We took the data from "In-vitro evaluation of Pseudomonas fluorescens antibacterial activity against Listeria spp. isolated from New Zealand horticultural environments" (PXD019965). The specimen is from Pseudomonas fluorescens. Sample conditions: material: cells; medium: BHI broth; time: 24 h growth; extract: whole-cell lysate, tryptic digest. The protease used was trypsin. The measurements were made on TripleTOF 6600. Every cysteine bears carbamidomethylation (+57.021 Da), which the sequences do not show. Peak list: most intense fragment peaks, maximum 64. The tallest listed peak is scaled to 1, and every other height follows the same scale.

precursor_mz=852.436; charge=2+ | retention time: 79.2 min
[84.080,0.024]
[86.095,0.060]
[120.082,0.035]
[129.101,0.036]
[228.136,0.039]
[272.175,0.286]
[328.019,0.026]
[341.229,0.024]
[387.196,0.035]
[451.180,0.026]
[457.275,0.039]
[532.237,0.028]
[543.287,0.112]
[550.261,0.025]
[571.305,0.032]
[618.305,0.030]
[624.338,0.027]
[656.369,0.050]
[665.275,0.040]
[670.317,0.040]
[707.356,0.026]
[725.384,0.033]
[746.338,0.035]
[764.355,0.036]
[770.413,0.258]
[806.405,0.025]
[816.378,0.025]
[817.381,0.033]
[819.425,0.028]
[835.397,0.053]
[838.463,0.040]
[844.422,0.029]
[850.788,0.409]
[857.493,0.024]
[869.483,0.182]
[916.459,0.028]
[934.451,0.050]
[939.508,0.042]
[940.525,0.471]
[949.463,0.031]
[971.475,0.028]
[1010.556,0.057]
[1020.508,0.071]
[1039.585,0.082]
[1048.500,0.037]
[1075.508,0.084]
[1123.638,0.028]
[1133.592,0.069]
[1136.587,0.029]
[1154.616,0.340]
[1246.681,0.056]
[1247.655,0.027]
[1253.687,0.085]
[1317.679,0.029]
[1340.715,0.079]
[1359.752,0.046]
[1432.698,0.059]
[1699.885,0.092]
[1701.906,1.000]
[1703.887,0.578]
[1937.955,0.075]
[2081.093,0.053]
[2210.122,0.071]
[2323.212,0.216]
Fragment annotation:
86.095 imm L/I
120.082 imm F
228.136 internal NL
272.175 y2
387.196 y3
451.180 b4
532.237 b5-H2O
543.287 y5
550.261 b5
656.369 y6
665.275 b6
746.338 b7-H2O
764.355 b7
770.413 y7
817.381 b8-H2O
835.397 b8
869.483 y8
934.451 b9
940.525 y9
1039.585 y10
1048.500 b10
1136.587 y11-H2O
1154.616 y11
1253.687 y12
1317.679 b13
1340.715 y13
1432.698 b14
Ranking:
* FSESVDVAVNLGVDPR - 99%
Molecular formula: C74H118N20O26; Calculated monoisotopic mass: 1702.8526 Da; From protein: Large ribosomal subunit protein uL1 (rplA, C3K2Y6); Protein's organism: Pseudomonas fluorescens